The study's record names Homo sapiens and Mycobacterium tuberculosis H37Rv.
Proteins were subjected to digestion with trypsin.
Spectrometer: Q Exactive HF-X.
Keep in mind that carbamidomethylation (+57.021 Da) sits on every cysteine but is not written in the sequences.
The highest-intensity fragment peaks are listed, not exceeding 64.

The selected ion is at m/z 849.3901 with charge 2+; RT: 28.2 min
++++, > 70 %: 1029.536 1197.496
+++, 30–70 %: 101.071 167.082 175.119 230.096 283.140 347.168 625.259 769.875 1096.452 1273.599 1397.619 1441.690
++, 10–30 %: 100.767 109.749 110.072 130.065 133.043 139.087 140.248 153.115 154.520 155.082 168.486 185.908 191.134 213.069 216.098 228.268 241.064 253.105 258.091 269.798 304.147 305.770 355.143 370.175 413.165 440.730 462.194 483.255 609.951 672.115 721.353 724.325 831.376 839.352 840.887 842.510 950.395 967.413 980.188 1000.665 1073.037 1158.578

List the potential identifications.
{"ATQSLTEQDVYDGDR": "90%"}

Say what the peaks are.
175.12 = y1, 347.17 = y3, 462.19 = y4, 625.26 = y5, 724.33 = y6, 839.35 = y7, 967.41 = y8, 1096.45 = y9, 1197.50 = y10, 1397.62 = y12, 155.08 = b2-H2O, 283.14 = b3-H2O, 370.18 = b4-H2O, 483.26 = b5-H2O, 101.07 = imm Q

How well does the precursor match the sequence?
+6.8 ppm, based on a calculated m/z of 849.3843.

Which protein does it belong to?
ESX-5 secretion system protein EccD5 (eccD5, P9WNP9, Mycobacterium tuberculosis), residues 86 to 100.

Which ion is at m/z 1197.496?
For m/z 1197.496, the assignment is y10: the last 10 residues (TEQDVYDGDR), charge 1+.